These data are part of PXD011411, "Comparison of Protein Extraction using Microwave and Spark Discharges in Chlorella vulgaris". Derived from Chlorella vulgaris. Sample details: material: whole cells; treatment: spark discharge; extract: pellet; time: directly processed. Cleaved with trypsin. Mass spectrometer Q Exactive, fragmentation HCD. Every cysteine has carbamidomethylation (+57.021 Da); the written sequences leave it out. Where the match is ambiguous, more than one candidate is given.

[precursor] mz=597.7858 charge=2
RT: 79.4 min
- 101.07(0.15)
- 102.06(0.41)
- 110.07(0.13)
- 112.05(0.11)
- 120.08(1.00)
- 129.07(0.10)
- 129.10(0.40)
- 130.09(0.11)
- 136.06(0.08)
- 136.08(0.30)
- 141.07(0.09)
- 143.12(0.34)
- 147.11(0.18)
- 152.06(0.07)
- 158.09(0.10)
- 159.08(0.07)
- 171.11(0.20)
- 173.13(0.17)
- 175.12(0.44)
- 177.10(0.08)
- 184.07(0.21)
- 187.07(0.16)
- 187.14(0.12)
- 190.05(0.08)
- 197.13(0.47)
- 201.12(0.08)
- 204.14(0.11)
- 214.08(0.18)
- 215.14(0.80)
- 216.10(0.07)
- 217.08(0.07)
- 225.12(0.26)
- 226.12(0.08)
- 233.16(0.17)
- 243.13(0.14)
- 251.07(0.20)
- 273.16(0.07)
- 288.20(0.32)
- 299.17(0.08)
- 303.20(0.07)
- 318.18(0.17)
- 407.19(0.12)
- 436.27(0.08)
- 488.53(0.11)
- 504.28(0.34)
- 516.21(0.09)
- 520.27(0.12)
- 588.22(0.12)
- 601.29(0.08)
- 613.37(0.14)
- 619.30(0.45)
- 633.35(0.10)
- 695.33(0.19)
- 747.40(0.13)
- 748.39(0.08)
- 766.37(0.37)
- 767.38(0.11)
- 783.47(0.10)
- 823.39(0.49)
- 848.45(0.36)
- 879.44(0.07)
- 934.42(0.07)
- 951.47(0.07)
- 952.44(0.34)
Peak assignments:
102.06: a1
120.08: imm. F
158.09: y1-NH3
159.08: internal EG-CO
175.12: y1
187.07: internal EG
215.14: a2
217.08: internal SE
225.12: b2-H2O
243.13: b2
288.20: y2
504.28: y4
601.29: y5-H2O
619.30: y5
766.37: y6
823.39: y7
934.42: y8-H2O
952.44: y8
First choice: ELEGFDSELR
Confidence in the match: 99%
Formula: C51H79N13O20
Theoretical neutral mass: 1193.5564 Da
Matched intensity: 47%
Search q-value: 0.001
Neutral mass: 1193.557 Da
Residues the ladder does not order: E1-L2, S7-E8